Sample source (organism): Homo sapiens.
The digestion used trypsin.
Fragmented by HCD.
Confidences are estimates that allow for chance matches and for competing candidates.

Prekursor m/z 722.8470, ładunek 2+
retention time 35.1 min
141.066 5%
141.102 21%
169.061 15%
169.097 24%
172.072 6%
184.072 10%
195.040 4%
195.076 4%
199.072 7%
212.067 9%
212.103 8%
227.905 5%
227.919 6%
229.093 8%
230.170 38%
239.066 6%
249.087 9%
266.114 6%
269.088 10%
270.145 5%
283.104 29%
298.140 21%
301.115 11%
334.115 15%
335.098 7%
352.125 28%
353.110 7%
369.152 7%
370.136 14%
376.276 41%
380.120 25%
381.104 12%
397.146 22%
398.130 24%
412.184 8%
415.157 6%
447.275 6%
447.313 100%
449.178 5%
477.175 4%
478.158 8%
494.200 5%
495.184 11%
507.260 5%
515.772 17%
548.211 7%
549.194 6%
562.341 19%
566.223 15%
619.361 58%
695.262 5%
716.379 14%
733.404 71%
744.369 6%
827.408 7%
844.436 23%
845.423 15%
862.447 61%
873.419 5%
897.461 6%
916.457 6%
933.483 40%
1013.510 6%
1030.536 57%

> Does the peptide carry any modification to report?
Yes, report a TMT 6/10/11-plex tag on K12.

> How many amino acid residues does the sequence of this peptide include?
Number of residues: 12.

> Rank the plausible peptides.
EGNNPAENGDAK(+229.16) - very high

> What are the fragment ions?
{"y2": 447.31, "y5": 733.40, "y6": 862.45, "y4": 619.36, "y8": 1030.54, "y1": 376.28, "y7": 933.48, "cleaved tag": 230.17, "b3-H2O": 283.10, "b4-NH3": 398.13, "internal-PA": 169.10, "y6-H2O": 844.44, "b4-H2O": 397.15, "internal-PAE": 298.14, "internal-PA-CO": 141.10, "y3": 562.34, "y8^2": 515.77, "y6-NH3": 845.42, "b2-H2O": 169.06, "b6-NH3": 566.22, "y5-NH3": 716.38, "b3": 301.12, "b5-NH3": 495.18, "internal-NPAE": 412.18, "internal-NN": 229.09, "internal-NP": 212.10, "y8-NH3": 1013.51, "internal-GN": 172.07, "y7-NH3": 916.46, "b4": 415.16, "y8-NH3^2": 507.26, "b5-H2O": 494.20, "b7-NH3": 695.26}

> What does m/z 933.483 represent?
m/z 933.483 = y7; the last 7 residues (AENGDAK), charge 1+.

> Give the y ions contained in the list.
y1, y2, y3, y4, y5, y6, y7 and y8.

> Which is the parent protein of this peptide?
Non-histone chromosomal protein HMG-17 (HMGN2, P05204), residues 65 to 76.

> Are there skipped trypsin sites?
No, none.